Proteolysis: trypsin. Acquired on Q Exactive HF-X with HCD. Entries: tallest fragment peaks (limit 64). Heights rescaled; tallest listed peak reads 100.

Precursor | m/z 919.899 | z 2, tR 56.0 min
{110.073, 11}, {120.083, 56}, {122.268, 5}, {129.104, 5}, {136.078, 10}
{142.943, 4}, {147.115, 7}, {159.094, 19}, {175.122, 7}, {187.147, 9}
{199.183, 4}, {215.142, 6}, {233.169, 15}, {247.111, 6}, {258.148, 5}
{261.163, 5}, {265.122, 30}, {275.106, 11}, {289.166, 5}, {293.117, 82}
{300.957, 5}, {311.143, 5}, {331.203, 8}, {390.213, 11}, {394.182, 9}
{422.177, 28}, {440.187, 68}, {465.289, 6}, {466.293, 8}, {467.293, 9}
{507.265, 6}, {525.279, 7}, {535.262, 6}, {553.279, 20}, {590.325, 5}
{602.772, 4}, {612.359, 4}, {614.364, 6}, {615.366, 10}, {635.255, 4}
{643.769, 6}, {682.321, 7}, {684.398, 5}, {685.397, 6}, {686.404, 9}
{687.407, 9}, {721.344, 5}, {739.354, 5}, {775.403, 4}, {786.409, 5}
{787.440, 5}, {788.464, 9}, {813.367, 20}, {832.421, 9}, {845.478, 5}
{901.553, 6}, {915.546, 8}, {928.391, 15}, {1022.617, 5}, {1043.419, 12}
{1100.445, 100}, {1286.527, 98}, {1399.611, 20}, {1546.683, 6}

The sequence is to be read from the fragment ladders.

The precursor has m/z 919.899 and charge 2+, which gives a neutral mass of 1837.783 Da.

y ions read from the C-terminal end; the starting point is water plus a proton (19.018):
y1 175.122: +156.104 = R
y2 289.166: +114.044 = N
y3 390.213: +101.047 = T
y4 553.279: +163.066 = Y
y5 682.321: +129.042 = E
y6 813.367: +131.046 = M
y7 928.391: +115.024 = D
y8 1043.419: +115.028 = D
y9 1100.445: +57.026 = G
y11 1399.611: +299.166 = a mass that would fit L/I + W
y12 1546.683: +147.072 = F
From the final y ion to the full peptide (MH+): 292.11 = a mass that would fit E + Y

In the b series, reading runs from the N-terminus and begins at a proton (1.007):
b2 293.117: +292.110 = a mass that would fit E + Y
b3 440.187: +147.070 = F
b5 739.354: +299.167 = a mass that would fit L/I + W
b ion 1286.527: +547.173 = a stretch of undetermined residues

These steps get as far as [292.110]F[299.167]GDDMEYTNR, leaving the gaps open.

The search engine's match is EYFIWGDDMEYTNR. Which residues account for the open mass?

- EY: calculated 292.106, observed 292.110
- IW: calculated 299.163, observed 299.167
Whole peptide: calculated 1837.762 Da, measured 1837.783.

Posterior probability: 0.99
Annotated peaks:
y1 175.122
y2 289.166
y3 390.213
y4 553.279
y5 682.321
y6 813.367
y7 928.391
y8 1043.419
y9 1100.445
y10^2+ 643.769
y11 1399.611
y12 1546.683
b2 293.117
b3 440.187
b5 739.354
b10 1286.527
y10-NH3^2+ 635.255
b2-H2O 275.106
b3-H2O 422.177
b4-H2O 535.262
b5-H2O 721.344
a2 265.122
internal-FI-CO 233.169
internal-FI 261.163
internal-YF 311.143
imm(F) 120.083
imm(Y) 136.078
imm(W) 159.094